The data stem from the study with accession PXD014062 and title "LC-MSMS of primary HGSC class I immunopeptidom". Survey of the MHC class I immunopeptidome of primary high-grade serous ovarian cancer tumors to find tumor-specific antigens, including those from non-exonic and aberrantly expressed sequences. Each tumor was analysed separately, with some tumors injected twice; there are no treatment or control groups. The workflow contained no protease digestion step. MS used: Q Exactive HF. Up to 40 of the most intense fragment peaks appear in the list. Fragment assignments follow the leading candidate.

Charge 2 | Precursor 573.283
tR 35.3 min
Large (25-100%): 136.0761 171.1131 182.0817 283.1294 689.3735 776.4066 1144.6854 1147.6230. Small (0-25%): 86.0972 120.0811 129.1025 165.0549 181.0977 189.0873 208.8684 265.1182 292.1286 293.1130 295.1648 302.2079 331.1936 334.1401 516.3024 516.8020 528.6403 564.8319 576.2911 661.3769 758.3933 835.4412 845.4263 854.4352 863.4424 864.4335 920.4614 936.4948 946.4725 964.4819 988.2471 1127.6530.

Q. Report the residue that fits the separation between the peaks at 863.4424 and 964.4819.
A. It works out to 101.0395, which fits threonine (T) (residue mass 101.0477).

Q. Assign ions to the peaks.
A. L/I immonium at 86.0972; Y immonium at 136.0761; y1 at 182.0817; int. ST at 189.0873; y2-H2O at 265.1182; y2 at 283.1294; b2 at 292.1286; b4 at 576.2911; a5 at 661.3769; b5 at 689.3735; b6-H2O at 758.3933; b6 at 776.4066; a7 at 835.4412; b7-H2O at 845.4263; y7 at 854.4352; b7 at 863.4424; a8 at 936.4948; b8-H2O at 946.4725; b8 at 964.4819

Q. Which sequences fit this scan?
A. YQRQLSSTY
Assignment confidence: 99%

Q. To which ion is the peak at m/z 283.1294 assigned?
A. At m/z 283.1294: y2, corresponding to the last 2 residues (TY), charge 1+.